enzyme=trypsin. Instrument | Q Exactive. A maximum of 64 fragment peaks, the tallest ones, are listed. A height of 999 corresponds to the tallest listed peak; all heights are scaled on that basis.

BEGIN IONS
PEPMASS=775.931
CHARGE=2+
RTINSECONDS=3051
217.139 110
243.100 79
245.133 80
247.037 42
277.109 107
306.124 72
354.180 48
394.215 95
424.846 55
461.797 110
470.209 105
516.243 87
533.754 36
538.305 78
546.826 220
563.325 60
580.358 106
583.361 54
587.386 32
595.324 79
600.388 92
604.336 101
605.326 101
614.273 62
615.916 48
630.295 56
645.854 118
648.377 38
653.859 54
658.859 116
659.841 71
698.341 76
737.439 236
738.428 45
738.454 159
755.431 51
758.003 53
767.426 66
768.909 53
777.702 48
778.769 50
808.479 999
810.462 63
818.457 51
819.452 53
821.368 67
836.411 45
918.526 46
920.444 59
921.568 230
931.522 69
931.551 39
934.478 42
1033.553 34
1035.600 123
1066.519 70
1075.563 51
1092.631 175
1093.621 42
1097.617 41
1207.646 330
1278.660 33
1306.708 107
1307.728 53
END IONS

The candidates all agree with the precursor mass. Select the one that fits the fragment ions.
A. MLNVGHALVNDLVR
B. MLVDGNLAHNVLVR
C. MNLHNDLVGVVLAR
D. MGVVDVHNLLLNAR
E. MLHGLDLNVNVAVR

It is B, MLVDGNLAHNVLVR. How many b and y ions does each candidate match? 4 for A, 14 for B, 0 for C, 0 for D and 3 for E.

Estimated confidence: 0.99
Annotated peaks: a2 217.139; b2 245.133; b5 516.243; y10-NH3^2 538.305; y10^2 546.826; y5-NH3 583.361; y11-H2O^2 595.324; y5 600.388; y11^2 604.336; b6 630.295; y12^2 653.859; y6 737.439; precursor-NH3^2 767.426; y7 808.479; y8 921.568; y9 1035.600; y10 1092.631; y11 1207.646; y12 1306.708